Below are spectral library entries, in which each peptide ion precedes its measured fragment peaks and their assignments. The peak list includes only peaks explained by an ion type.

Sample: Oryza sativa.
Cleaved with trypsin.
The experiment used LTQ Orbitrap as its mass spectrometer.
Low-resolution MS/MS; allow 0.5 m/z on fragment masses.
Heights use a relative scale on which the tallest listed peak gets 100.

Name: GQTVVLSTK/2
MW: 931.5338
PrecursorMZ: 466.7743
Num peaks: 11
185.94 3 b2+
287.15 2 b3+
335.25 3 y3+
368.05 1 b4-H2O+
386.17 1 b4+
448.33 7 y4+
457.79 100 precursor-H2O++
547.32 4 y5+
598.20 3 b6+
646.41 4 y6+
747.33 10 y7+
Confidence: secure